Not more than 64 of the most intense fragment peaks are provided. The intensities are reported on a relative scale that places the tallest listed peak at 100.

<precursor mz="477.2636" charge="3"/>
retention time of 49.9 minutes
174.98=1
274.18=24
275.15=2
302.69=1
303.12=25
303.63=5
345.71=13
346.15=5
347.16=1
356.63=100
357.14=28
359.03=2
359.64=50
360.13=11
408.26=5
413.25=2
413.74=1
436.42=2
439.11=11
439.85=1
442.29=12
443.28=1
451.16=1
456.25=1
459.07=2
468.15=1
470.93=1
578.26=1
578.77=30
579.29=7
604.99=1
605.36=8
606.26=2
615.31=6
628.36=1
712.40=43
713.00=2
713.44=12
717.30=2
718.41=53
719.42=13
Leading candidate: (+304.21)-HYLPPEDVR
Est. probability: 0.99
Elemental formula: C59[13C]7H101N15[15N]2O18
Calculated monoisotopic mass: 1428.7686 Da
Explained intensity: 76%
Bond coverage: 5 of 8
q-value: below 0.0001
Protein: DUF427 domain-containing protein (KY5_5648c, A0A291QGM4)
Protein's organism: Streptomyces formicae
Order taken from the database: P5-D7, V8-R9
Peaks accounted for: 274.18 (y2); 303.12 (b2(2+)); 356.63 (y6(2+)); 359.64 (b3(2+)); 408.26 (b4(2+)); 413.25 (y7(2+)); 442.29 (b1); 443.28 (b1 isotope); 578.77 (b7(2+)); 605.36 (b2); 606.26 (b2 isotope); 615.31 (y5); 712.40 (y6); 718.41 (b3); 719.42 (b3 isotope)

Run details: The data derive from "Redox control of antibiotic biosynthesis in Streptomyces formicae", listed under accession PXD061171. Sample organism: Streptomyces formicae. Experimental condition: material: whole-cell biomass; medium: SFM agar; time: 5 days growth. Protease: trypsin. Instrument: Orbitrap Eclipse; fragmentation: CID. Fragment masses are of low resolution, good to about 0.5 m/z.